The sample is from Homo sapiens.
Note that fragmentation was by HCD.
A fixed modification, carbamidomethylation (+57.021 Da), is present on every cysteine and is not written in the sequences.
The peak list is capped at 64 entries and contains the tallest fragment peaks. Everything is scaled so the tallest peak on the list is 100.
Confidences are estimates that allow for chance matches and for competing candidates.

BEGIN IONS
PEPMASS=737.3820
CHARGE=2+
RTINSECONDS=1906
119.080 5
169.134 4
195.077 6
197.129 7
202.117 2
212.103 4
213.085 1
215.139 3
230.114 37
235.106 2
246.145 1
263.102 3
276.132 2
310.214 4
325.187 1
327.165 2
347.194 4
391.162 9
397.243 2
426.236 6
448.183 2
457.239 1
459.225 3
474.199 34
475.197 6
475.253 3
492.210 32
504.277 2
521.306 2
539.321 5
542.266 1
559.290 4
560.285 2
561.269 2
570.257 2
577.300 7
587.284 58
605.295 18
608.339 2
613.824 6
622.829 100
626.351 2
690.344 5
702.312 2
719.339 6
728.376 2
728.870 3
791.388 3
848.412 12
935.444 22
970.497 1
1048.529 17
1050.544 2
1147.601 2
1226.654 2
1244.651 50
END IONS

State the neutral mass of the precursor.
Mass (neutral) 1472.749 Da, computed as (m/z − 1.00728) × 2.

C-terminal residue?
Residue: arginine (R).

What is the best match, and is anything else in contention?
TQPVLSGTGEETVR
Confidence: 99%

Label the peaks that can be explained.
622.83 is y12++, 1244.65 is y12, 230.11 is b2, 935.44 is y9, 1048.53 is y10, 848.41 is y8, 197.13 is internal PV, 613.82 is y12-H2O++, 426.24 is b4, 539.32 is b5, 690.34 is y6, 310.21 is internal PVL, 169.13 is internal PV-CO, 212.10 is b2-H2O, 459.23 is y9-H2O++, 728.87 is precursor-NH3++, 791.39 is y7, 626.35 is b6, 728.38 is precursor-H2O++, 1147.60 is y11, 397.24 is internal PVLS, 202.12 is a2, 608.34 is b6-H2O, 327.17 is b3, 521.31 is b5-H2O, 504.28 is y4, 213.09 is b2-NH3, 325.19 is internal QPV

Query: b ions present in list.
b2, b3, b4, b5 and b6.

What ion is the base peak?
The ion y12++ accounts for m/z 622.829: the last 12 residues (PVLSGTGEETVR), charge 2+.

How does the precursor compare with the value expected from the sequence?
Error in ppm: +1.6 (calculated m/z 737.3808).

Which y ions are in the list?
y4, y6, y7, y8, y9, y10, y11 and y12.